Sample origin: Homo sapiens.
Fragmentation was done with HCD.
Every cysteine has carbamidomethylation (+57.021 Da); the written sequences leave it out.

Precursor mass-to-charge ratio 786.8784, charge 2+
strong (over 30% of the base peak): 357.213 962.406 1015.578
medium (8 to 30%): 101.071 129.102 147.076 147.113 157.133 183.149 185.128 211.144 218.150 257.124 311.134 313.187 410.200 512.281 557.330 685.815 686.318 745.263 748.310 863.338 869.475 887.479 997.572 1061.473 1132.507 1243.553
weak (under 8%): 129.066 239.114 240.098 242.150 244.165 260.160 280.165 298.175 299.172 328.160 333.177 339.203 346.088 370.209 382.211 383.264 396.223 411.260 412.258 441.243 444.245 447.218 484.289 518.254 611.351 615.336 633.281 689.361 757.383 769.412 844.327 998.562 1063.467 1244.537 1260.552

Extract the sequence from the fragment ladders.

The precursor at m/z 786.8784, charge 2+, has a neutral mass of 1571.742 Da.

The y-ion series, read from the C-terminus, with a start of 19.018 (water plus a proton):
y1 147.113: +128.095 = K
y2 218.150: +71.037 = A
y3 333.177: +115.027 = tentatively D
y4 447.218: +114.041 = N
y5 518.254: +71.036 = A
y6 633.281: +115.027 = D
y7 748.310: +115.029 = D
y8 863.338: +115.028 = D
y9 962.406: +99.068 = V
y10 1061.473: +99.067 = V
y11 1132.507: +71.034 = A
From the last y ion to the whole peptide (MH+): 440.24 = a gap that this step does not resolve

Take a proton (1.007) as the start and read the b series from the N-terminus:
b2 185.128: +184.121 = a gap (could be A + L/I, in either order)
b3 313.187: +128.059 = Q
b4 441.243: +128.056 = Q
b5 512.281: +71.038 = A
b6 611.351: +99.070 = V

Partial sequence: {184.121}QQAVVDDDAN{115.027}AK.

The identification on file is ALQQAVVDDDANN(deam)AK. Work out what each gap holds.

- AL: calculated 184.121, observed 184.121
- N(deam): calculated 115.027, observed 115.027
Its calculated mass is 1571.743 Da, and the precursor gives 1571.742.

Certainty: 98%
Ions assigned:
ion	m/z
y(1)+	147.11
y(2)+	218.15
y(3)+	333.18
y(4)+	447.22
y(5)+	518.25
y(6)+	633.28
y(7)+	748.31
y(8)+	863.34
y(9)+	962.41
y(10)+	1061.47
y(11)+	1132.51
b(2)+	185.13
b(3)+	313.19
b(4)+	441.24
b(5)+	512.28
b(6)+	611.35
y(1)-H2O+	129.10
y(12)-NH3+	1243.55
y(13)-H2O++	685.82
a(2)+	157.13
a(5)+	484.29
internal QAV	299.17
internal QQA	328.16
internal DDD	346.09
internal LQQ	370.21
Q immonium	101.07
y(13)-H2O++ isotope	686.32